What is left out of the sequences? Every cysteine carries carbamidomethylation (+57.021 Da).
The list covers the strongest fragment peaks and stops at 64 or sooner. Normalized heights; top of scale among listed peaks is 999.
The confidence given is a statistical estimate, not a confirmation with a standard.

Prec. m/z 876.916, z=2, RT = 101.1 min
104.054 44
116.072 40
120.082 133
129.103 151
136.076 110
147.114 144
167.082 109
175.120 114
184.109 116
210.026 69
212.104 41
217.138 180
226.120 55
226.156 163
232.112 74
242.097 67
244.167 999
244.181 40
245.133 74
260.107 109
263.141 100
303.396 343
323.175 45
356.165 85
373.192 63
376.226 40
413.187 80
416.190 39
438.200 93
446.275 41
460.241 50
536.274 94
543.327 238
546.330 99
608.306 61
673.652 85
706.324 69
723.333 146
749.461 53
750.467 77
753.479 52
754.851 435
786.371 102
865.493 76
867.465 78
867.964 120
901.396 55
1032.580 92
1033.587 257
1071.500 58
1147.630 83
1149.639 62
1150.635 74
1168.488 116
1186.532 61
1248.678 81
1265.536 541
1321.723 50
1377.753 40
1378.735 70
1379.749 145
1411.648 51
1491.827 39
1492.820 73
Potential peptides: {"MLPPQDAVDYYTDPK": "firm"}
PTMs: none; Elemental formula: C79H117N17O26S; Monoisotopic mass: 1751.8076 Da; Intensity explained: 39%; Taxon: Drosophila melanogaster; Measured neutral mass: 1751.817 Da
Annotated peaks: y2 at 244.167 | y13^2 at 754.851 | a2 at 217.138 | y2-18 at 226.156 | y1-18 at 129.103 | y1 at 147.114 | immonium Y at 136.076 | y6 at 786.371 | int PPQD at 438.200 | b2 at 245.133 | y12^2 at 706.324 | y10 at 1186.532 | int PPQDAV at 608.306 | y9 at 1071.500 | y7 at 901.396 | y12 at 1411.648 | y4 at 460.241 | int PPQ at 323.175 | immonium M at 104.054

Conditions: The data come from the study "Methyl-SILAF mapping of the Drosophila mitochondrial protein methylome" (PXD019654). Organism: Drosophila melanogaster. Digestion was done with trypsin. The experiment used HCD for fragmentation.